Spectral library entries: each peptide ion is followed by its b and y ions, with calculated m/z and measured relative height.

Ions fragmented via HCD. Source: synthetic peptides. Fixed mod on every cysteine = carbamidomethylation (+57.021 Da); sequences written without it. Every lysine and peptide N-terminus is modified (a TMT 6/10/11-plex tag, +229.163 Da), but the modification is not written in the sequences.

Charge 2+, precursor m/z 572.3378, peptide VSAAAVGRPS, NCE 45
203.103 100 y2
329.188 3 y7^2
329.239 37 b1
359.204 4 y3
416.225 3 y4
416.271 18 b2
471.290 11 b8^2
487.308 25 b3
515.294 3 y5
519.817 1 b9^2
586.331 4 y6
629.382 50 b5
657.368 4 y7
728.450 12 b6
785.472 8 b7
815.437 16 y9

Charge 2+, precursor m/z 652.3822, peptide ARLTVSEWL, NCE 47
132.102 75 y1
301.207 87 b1
318.181 37 y2
336.224 87 b4^2
385.758 25 b5^2
429.274 75 b6^2
457.308 100 b2
493.795 87 b7^2
570.393 25 b3
671.440 58 b4
770.509 33 b5
857.541 87 b6
986.583 83 b7

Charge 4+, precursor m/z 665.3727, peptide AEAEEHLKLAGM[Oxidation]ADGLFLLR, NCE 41
175.119 39 y1
288.203 9 y2
301.207 7 b1
401.287 13 y3
430.250 26 b2
448.719 100 b6^2
456.263 90 b8^3
493.957 24 b9^3
501.287 28 b3
505.261 13 b7^2
517.636 13 b10^3
536.643 13 b11^3
548.355 28 y4
585.655 4 b12^3
590.313 1 y11^2
630.330 56 b4
647.677 4 b14^3
661.440 5 y5
666.684 4 b15^3
683.890 13 b8^2
718.461 59 y6
740.432 5 b9^2
759.372 91 b5
775.951 4 b10^2
804.461 6 b11^2
825.484 2 y13^2
833.488 16 y7
882.026 2 y14^2
896.431 7 b6
904.525 12 y8
1009.515 2 b7
1108.582 1 y10

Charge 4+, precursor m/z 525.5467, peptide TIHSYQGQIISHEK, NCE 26
291.184 58 b3^2
321.692 42 y3^2
334.700 58 b4^2
365.208 25 y4^2
376.276 33 y1
416.232 25 b5^2
421.750 8 y5^2
444.302 42 b2
478.292 17 y6^2
480.261 33 b6^2
505.318 50 y2
508.772 8 b7^2
532.289 8 b12^3
542.322 8 y7^2
552.628 8 y12^3
570.832 100 y8^2
572.801 67 b8^2
575.304 17 b13^3
581.361 33 b3
629.343 58 b9^2
634.862 75 y9^2
642.377 17 y3
668.393 17 b4
685.885 17 b10^2
716.393 67 y10^2
729.409 50 y4
759.909 58 y11^2
842.493 8 y5

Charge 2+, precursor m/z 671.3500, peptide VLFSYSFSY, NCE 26
182.081 43 y1
269.113 72 y2
589.391 21 b3
676.423 41 b4
839.486 48 b5
926.518 100 b6
1073.587 49 b7
1160.619 18 b8

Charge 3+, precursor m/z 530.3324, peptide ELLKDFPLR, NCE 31
175.119 24 y1
359.213 4 b1
385.256 3 y3
471.823 4 b4^2
472.297 3 b2
502.808 1 y6^2
529.337 100 b5^2
532.324 48 y4
559.350 2 y7^2
585.381 1 b3
602.871 27 b6^2
615.892 5 y8^2
647.351 2 y5
651.397 7 b7^2
707.939 25 b8^2